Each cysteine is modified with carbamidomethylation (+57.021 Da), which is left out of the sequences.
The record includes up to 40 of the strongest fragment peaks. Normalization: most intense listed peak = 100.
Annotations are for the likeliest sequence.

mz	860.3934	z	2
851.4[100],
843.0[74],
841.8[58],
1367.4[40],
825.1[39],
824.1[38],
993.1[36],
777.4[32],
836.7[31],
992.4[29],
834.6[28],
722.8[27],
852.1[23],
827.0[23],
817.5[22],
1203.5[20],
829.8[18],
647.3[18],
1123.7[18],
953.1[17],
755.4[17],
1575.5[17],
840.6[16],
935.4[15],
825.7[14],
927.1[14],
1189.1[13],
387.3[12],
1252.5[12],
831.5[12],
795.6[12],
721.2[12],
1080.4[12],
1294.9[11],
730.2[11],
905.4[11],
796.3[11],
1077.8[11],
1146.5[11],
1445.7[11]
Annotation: y5 at 647.3; y7 +EE at 905.4; y9 +KL at 1146.5; y10 +G at 1203.5; y13^2+ +EEE at 796.3; y3-18 at 387.3; precursor-18^2+ at 851.4
Suggested sequence: EEEEGKLEEIEEEK (0.90)
Mods: none | Calculated monoisotopic mass: 1718.7734 Da | Matched intensity: 19% | Backbone bonds with an ion: 5 of 13 | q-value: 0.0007

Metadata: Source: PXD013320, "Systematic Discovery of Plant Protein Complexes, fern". Species sampled: Ceratopteris richardii. Conditions of this sample: run type: fraction series; material: frond extract; extract: native extract, size exclusion chromatography. Cleavage enzyme: trypsin. Spectra from Orbitrap Fusion. Fragment m/z values are accurate only to about 0.5.